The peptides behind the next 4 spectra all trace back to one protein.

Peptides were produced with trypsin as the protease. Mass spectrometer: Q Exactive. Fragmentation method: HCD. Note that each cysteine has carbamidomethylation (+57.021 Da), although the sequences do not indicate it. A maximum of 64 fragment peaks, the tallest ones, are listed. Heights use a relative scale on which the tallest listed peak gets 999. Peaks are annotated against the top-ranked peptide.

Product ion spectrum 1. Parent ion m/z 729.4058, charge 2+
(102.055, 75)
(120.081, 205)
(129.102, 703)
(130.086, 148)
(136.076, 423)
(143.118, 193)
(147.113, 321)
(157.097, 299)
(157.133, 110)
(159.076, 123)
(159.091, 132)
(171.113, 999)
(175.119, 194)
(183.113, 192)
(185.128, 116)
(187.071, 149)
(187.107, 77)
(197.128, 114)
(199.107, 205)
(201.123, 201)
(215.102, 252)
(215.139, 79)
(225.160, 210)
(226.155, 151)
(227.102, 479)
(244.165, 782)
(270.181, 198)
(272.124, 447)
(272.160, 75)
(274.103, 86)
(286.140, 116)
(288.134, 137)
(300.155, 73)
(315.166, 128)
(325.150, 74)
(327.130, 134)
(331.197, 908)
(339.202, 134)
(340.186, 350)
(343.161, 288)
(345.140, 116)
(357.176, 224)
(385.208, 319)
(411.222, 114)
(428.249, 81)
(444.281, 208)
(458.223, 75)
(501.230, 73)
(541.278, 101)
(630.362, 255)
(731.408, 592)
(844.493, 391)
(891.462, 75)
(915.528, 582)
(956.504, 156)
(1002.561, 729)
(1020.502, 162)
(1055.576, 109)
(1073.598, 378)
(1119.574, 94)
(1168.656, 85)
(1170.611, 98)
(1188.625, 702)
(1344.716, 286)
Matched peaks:
  129.102 y1-H2O
  130.086 y1-NH3
  143.118 a2
  147.113 y1
  157.097 GV internal
  157.133 AI-CO internal
  159.076 AS internal
  159.091 W immonium
  171.113 b2
  183.113 LS-H2O internal
  185.128 AI internal
  187.071 DA internal
  187.107 VD-CO internal
  197.128 IT-H2O internal
  201.123 LS internal
  215.102 VD internal
  215.139 IT internal
  226.155 y2-H2O
  244.165 y2
  270.181 b3
  272.124 GVD internal
  272.160 SAI internal
  274.103 DAS internal
  286.140 VDA internal
  288.134 TW internal
  331.197 y3
  343.161 GVDA internal
  345.140 DASA internal
  385.208 b4
  444.281 y4
  630.362 y5
  731.408 y6
  844.493 y7
  915.528 y8
  1002.561 y9
  1073.598 y10
  1170.611 y11-H2O
  1188.625 y11
  1344.716 y13
Ranked matches:
#1 IGVDASAITWLSPK, 99%

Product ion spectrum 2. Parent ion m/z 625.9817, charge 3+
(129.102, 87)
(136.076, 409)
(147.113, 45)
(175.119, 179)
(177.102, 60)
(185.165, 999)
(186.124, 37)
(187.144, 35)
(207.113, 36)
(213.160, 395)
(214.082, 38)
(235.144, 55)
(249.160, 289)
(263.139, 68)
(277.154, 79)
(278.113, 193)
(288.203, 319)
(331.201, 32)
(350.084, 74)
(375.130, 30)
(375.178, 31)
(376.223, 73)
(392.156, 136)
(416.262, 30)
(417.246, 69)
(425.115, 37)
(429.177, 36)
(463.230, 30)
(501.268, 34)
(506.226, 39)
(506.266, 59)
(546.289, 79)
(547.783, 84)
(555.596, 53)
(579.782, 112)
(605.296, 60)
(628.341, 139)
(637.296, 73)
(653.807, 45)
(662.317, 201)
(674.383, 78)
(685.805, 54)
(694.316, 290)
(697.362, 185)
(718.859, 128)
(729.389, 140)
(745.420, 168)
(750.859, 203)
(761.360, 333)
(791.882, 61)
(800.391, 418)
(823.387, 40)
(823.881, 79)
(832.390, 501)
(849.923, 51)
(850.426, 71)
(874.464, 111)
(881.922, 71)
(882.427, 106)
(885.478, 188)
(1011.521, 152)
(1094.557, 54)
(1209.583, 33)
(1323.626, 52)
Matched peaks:
  136.076 Y immonium
  175.119 y1
  185.165 a2
  213.160 b2
  235.144 VY-CO internal
  249.160 YI-CO internal
  263.139 VY internal
  277.154 YI internal
  288.203 y2
  376.223 b3
  417.246 y3
  506.226 YIND internal
  506.266 y8++
  546.289 y4
  547.783 y9-CH4SO++
  579.782 y9++
  605.296 y10-CH4SO++
  637.296 y10++
  662.317 y11-CH4SO++
  674.383 y5
  685.805 y11-NH3++
  694.316 y11++
  718.859 y12-CH4SO++
  745.420 y6
  750.859 y12++
  800.391 y13-CH4SO++
  823.387 y13-H2O++
  823.881 y13-NH3++
  832.390 y13++
  849.923 y14-CH4SO++
  850.426 y14-CH4SO++ M+1
  874.464 y7
  881.922 y14++
  882.427 y14++ M+1
  1011.521 y8
  1094.557 y9-CH4SO
  1209.583 y10-CH4SO
  1323.626 y11-CH4SO
Ranked matches:
#1 IVYINDM(ox)HEAKEEIR, 99%

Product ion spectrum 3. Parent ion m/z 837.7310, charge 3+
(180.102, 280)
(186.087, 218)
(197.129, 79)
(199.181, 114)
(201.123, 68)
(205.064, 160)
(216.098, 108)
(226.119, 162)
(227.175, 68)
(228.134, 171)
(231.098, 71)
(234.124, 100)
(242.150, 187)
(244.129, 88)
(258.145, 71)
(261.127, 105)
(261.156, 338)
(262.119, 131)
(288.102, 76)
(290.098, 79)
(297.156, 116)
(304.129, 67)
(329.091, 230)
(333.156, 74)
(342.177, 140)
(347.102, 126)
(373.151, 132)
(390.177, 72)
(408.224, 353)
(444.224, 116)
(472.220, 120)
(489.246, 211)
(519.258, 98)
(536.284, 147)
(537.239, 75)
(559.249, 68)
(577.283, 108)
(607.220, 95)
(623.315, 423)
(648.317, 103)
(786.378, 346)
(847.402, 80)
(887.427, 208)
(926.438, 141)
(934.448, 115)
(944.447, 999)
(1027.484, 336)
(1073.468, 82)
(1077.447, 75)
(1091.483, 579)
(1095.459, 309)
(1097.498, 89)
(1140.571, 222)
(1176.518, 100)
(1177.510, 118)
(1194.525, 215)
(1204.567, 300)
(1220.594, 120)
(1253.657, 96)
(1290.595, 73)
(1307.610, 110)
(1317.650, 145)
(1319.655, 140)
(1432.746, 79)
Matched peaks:
  186.087 AN internal
  199.181 LL-CO internal
  205.064 M(ox)G internal
  216.098 SQ internal
  227.175 LL internal
  228.134 b3
  231.098 TE internal
  234.124 NF-CO internal
  244.129 y2-NH3
  261.127 LM(ox) internal
  261.156 y2
  262.119 NF internal
  290.098 SSD internal
  333.156 ANF internal
  342.177 b4
  390.177 QFN internal
  408.224 y3
  472.220 b5-NH3
  489.246 b5
  519.258 y4-NH3
  536.284 y4
  537.239 y9-H2O++
  559.249 b6-NH3
  623.315 y5
  786.378 y6
  887.427 y7
  926.438 y8-H2O
  944.447 y8
  1027.484 y9-CH4SO
  1073.468 y9-H2O
  1077.447 b11-H2O
  1091.483 y9
  1095.459 b11
  1140.571 y10-CH4SO
  1176.518 b12-H2O
  1177.510 b12-NH3
  1194.525 b12
  1204.567 y10
  1253.657 y11-CH4SO
  1290.595 b13-NH3
  1307.610 b13
  1317.650 y11
Ranked matches:
#1 GVANFSTESSDVLLM(ox)GTYSQFNK, 99%

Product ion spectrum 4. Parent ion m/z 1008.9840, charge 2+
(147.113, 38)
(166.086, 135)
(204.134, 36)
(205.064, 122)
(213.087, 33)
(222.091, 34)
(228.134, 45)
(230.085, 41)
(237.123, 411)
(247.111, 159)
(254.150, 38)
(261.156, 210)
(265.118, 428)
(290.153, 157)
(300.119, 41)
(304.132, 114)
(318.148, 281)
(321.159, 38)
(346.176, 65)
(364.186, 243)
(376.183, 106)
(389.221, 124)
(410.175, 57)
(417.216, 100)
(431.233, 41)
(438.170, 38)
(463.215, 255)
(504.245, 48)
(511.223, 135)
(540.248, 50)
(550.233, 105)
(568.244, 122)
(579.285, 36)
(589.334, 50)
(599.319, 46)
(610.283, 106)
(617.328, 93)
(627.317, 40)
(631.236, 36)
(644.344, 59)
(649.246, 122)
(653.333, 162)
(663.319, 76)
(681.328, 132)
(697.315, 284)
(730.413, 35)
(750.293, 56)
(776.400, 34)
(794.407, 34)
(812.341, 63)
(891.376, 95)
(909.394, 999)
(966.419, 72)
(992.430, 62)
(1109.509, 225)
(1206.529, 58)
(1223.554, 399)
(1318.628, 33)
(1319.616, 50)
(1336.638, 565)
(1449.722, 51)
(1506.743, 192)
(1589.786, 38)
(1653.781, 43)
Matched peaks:
  147.113 y1
  204.134 y2
  205.064 M(ox)G internal
  213.087 PD internal
  228.134 LN internal
  237.123 a2
  247.111 b2-H2O
  261.156 y3
  265.118 b2
  300.119 PDS internal
  304.132 VM(ox)G internal
  318.148 M(ox)GI internal
  346.176 b3-H2O
  364.186 b3
  376.183 y4
  410.175 YVM(ox) internal
  417.216 VM(ox)GI internal
  431.233 M(ox)GIL internal
  463.215 y5
  504.245 b5-CH4SO
  511.223 b4
  540.248 a5
  550.233 b5-H2O
  568.244 b5
  610.283 y6
  617.328 b6-CH4SO
  649.246 PDSFSD internal
  653.333 a6
  663.319 b6-H2O
  681.328 b6
  697.315 y7
  730.413 b7-CH4SO
  776.400 b7-H2O
  794.407 b7
  812.341 y8
  891.376 y9-H2O
  909.394 y9
  992.430 y10-H2O
  1109.509 y11
  1206.529 y12-NH3
  1223.554 y12
  1318.628 y13-H2O
  1319.616 y13-NH3
  1336.638 y13
  1449.722 y14
  1506.743 y15
  1589.786 y16-CH4SO
  1653.781 y16
Ranked matches:
#1 TYVM(ox)GILNVTPDSFSDGGK, 99%

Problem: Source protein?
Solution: Dihydropteroate synthase (Cthe_2581, A3DIK2, Acetivibrio thermocellus).

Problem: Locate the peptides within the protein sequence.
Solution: IVYINDMHEAKEEIR (6-20), IGVDASAITWLSPK (22-35), GVANFSTESSDVLLMGTYSQFNK (70-92), TYVMGILNVTPDSFSDGGK (139-157).

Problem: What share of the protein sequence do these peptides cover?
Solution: 71 of 393 residues covered (18%).